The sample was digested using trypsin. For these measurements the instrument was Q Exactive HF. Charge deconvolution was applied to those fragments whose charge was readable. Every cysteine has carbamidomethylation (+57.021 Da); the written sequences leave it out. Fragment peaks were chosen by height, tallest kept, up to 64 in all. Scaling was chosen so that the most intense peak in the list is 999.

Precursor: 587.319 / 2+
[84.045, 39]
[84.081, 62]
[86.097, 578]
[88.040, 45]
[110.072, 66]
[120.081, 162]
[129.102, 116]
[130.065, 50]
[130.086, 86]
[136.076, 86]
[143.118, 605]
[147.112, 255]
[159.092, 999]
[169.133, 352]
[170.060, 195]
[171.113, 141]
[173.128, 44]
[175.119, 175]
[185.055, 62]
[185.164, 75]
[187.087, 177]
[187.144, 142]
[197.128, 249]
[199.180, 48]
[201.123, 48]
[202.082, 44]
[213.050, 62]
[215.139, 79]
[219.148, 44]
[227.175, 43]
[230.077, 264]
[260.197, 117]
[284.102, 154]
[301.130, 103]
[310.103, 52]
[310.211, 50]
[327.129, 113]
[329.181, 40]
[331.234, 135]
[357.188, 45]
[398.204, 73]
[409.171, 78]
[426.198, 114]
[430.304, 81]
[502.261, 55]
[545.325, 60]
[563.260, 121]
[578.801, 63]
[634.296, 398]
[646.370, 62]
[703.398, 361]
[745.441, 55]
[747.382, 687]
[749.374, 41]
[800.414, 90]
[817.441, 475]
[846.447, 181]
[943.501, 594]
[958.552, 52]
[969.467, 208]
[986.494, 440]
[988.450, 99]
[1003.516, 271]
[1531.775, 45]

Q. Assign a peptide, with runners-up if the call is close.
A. GIWNGTDVAIK (prob. 99%)

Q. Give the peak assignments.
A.
147.112	y1 +K
260.197	y2 +I
331.234	y3 +A
430.304	y4 +V
545.325	y5 +D
646.370	y6 +T
703.398	y7 +G
817.441	y8 +N
1003.516	y9 +W
502.261	y9²⁺
171.113	b2 +GI
357.188	b3 +W
129.102	y1-H2O
130.086	y1-NH3
800.414	y8-NH3
986.494	y9-NH3
143.118	a2
578.801	prec-NH3²⁺
301.130	int. WN
84.081	Imm-K-NH3
86.097	Imm-L/I
88.040	Imm-D
159.092	Imm-W

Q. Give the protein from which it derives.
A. Uncharacterized protein F14P22.230 (F14P22.230, Q9M2F3), residues 570 to 580; the same sequence is also encoded elsewhere (other genes: 3).

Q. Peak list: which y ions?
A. y1, y2, y3, y4, y5, y6, y7, y8 and y9.

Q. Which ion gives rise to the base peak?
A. m/z 159.092 is labelled Imm-W, which refers to the immonium ion of tryptophan.

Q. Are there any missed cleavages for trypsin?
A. Count: 0.